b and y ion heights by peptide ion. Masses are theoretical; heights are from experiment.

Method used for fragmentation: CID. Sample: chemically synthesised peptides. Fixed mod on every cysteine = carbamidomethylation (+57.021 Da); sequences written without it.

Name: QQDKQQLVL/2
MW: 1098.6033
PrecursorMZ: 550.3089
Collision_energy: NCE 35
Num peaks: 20
231.170 15 y2
257.124 3 b2
314.656 1 b5++
344.254 2 y3
372.151 3 b3
378.685 1 b6++
422.250 1 y7++
435.227 29 b7++
472.313 5 y4
484.762 100 b8++
486.280 2 y8++
500.246 2 b4
600.372 2 y5
628.305 2 b5
728.466 3 y6
756.363 3 b6
843.493 7 y7
869.448 14 b7
968.516 1 b8
971.552 1 y8

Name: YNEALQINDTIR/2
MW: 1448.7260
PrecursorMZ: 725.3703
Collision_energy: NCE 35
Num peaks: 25
278.114 20 b2
288.203 3 y2
366.206 1 y6++
389.251 29 y3
407.156 16 b3
430.235 1 y7++
478.193 21 b4
504.278 19 y4
522.296 6 y9++
586.817 5 y10++
591.277 41 b5
618.321 90 y5
643.839 8 y11++
719.336 7 b6
731.405 51 y6
832.420 34 b7
859.463 100 y7
946.463 7 b8
972.547 54 y8
1043.584 40 y9
1061.490 44 b9
1162.537 4 b10
1172.627 31 y10
1275.622 8 b11
1286.670 3 y11

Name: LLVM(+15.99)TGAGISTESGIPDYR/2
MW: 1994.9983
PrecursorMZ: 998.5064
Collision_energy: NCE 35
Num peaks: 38
326.244 3 b3
338.182 31 y2
453.209 2 y3
473.279 14 b4
519.249 2 y9++
550.262 93 y4
574.327 2 b5
619.307 4 y11++
631.348 2 b6
663.346 6 y5
683.336 2 y13++
702.385 6 b7
711.847 6 y14++
720.367 11 y6
759.407 5 b8
762.370 2 y15++
807.400 16 y7
835.888 4 y16++
872.491 15 b9
885.422 8 y17++
936.442 16 y8
959.523 6 b10
1037.490 12 y9
1060.571 1 b11
1124.522 49 y10
1189.613 7 b12
1237.606 8 y11
1276.645 6 b13
1294.627 24 y12
1333.667 6 b14
1365.664 9 y13
1422.686 12 y14
1446.751 100 b15
1523.734 10 y15
1543.804 1 b16
1658.831 8 b17
1670.769 2 y16
1821.894 2 b18

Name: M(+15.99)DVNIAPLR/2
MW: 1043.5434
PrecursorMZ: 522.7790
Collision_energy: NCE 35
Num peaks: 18
175.119 3 y1
263.070 16 b2
288.203 2 y2
342.214 1 y6++
362.138 42 b3
385.256 62 y3
391.748 2 y7++
449.261 1 y8++
456.293 100 y4
476.181 17 b4
569.377 20 y5
589.265 61 b5
660.302 32 b6
683.420 67 y6
757.355 8 b7
782.488 15 y7
870.439 4 b8
897.515 3 y8

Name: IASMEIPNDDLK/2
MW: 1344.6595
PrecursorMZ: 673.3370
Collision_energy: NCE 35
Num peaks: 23
260.197 2 y2
272.160 3 b3
351.177 1 y6++
375.224 3 y3
403.201 1 b4
472.240 1 y8++
490.251 1 y4
532.244 16 b5
581.276 12 y10++
604.294 2 y5
616.795 3 y11++
645.328 38 b6
701.346 100 y6
742.380 1 b7
814.430 29 y7
856.423 1 b8
943.473 20 y8
971.450 2 b9
1074.514 5 y9
1086.477 4 b10
1161.546 16 y10
1199.561 3 b11
1232.583 2 y11

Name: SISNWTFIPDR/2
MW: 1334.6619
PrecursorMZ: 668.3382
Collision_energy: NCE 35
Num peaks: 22
201.123 2 b2
288.155 2 b3
290.146 1 y2
324.179 1 y5++
387.199 100 y3
402.198 2 b4
467.743 1 y7++
500.283 32 y4
524.764 1 y8++
568.280 11 y9++
588.278 11 b5
624.822 1 y10++
647.351 23 y5
689.325 3 b6
748.399 38 y6
836.394 7 b7
934.478 11 y7
949.478 23 b8
1046.531 1 b9
1048.521 4 y8
1135.553 17 y9
1161.557 1 b10